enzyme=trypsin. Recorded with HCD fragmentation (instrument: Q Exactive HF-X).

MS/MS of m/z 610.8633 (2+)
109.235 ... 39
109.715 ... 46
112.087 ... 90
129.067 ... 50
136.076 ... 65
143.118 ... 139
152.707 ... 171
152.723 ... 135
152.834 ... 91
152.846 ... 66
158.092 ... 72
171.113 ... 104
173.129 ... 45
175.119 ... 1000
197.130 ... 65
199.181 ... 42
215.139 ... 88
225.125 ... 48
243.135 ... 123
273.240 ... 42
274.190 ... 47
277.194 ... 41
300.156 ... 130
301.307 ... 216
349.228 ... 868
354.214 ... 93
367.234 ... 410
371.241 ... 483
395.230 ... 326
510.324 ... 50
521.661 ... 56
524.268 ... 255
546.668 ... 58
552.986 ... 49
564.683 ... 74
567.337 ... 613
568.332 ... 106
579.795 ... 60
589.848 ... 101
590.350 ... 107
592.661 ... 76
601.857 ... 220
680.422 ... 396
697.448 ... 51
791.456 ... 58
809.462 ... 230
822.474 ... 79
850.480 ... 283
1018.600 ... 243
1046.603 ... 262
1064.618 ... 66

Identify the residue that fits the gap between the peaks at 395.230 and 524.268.
It works out to 129.038, which fits glutamate (E) (residue mass 129.043).

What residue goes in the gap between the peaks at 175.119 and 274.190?
The two peaks differ by 99.071; this matches valine (V), residue mass 99.068.

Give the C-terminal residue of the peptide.
That is arginine (R).

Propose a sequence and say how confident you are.
[-17.0265]-QLGLELGRPVR
Confidence: 99%
Alternatives: none

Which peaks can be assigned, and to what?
{"175.119": "y1", "274.190": "y2", "371.241": "y3", "697.448": "y6", "349.228": "y6²⁺", "225.125": "b2", "395.230": "b4", "524.268": "b5", "850.480": "b8", "1046.603": "b10", "158.092": "y1-NH3", "354.214": "y3-NH3", "567.337": "y5-NH3", "680.422": "y6-NH3", "809.462": "y7-NH3", "197.130": "a2", "367.234": "a4", "601.857": "p-H2O²⁺", "143.118": "internal LG-CO", "171.113": "internal LG", "215.139": "internal LE-CO", "243.135": "internal LE", "300.156": "internal GLE", "112.087": "immonium R-NH3"}

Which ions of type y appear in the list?
y1, y2, y3 and y6.